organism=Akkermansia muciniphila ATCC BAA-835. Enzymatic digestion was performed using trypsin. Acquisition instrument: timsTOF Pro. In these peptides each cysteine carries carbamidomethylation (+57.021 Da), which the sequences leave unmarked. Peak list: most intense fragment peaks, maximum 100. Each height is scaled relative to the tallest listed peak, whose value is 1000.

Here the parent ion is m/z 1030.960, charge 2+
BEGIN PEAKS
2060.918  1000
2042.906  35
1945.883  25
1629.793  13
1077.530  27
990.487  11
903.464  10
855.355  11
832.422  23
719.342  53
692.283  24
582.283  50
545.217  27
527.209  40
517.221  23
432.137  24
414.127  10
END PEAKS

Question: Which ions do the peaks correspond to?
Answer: {"582.283": "y5", "719.342": "y6", "832.422": "y7", "903.464": "y8", "990.487": "y9", "1077.530": "y10", "1629.793": "y14", "1945.883": "y18", "432.137": "b5", "545.217": "b6", "692.283": "b7", "855.355": "b8", "414.127": "b5-H2O", "527.209": "b6-H2O", "517.221": "a6", "2060.918": "p"}

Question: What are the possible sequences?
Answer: DGGDSIFYESSALHSFNSK
Match probability: 0.99

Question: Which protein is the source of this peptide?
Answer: Uncharacterized protein (Amuc_0326, B2UMW0), residues 144 to 162.

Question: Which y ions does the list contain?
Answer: y5, y6, y7, y8, y9, y10, y14 and y18.